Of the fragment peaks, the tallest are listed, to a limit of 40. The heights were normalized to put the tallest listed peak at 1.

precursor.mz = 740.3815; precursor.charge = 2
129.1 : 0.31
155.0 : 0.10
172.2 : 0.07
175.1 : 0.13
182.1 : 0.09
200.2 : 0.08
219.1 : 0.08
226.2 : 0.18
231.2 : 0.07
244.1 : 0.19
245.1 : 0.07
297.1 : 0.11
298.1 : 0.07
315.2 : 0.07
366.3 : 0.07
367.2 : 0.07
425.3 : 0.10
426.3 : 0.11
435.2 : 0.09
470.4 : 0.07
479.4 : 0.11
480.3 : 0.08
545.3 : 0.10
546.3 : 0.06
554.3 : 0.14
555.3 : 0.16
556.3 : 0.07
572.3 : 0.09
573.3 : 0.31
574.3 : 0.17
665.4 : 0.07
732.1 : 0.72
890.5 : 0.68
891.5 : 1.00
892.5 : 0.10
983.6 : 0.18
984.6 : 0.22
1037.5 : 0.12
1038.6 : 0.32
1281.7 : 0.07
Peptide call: QADKFPQTELFR, probability 99%
Theoretical neutral mass: 1478.7518 Da
Error: -2.2 ppm
Precursor neutral mass: 1478.748 Da
Assigned peaks: y1 at 175.1; y3 at 435.2; y5 at 665.4; y7 at 890.5; y8 at 1037.5; b2 at 200.2; b3 at 315.2; b2-18 at 182.1; b3-18 at 297.1; b4-18 at 425.3; b4-17 at 426.3; b5-18 at 572.3; b5-17 at 573.3; a2 at 172.2

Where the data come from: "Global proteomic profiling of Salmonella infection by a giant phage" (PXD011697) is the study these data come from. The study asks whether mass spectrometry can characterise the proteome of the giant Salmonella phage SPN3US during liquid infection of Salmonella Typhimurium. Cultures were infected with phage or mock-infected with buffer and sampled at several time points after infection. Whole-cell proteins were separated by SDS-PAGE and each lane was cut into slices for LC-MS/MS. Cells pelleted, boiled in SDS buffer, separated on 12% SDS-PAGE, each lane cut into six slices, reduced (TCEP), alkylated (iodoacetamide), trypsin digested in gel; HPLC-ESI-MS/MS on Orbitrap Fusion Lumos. Recorded for this sample: organism: Salmonella enterica serovar Typhimurium; material: cells; medium: M9CA medium with glucose. The peptides result from digestion with trypsin. Spectra were acquired on Orbitrap Fusion Lumos. Fragment m/z values are accurate only to about 0.5.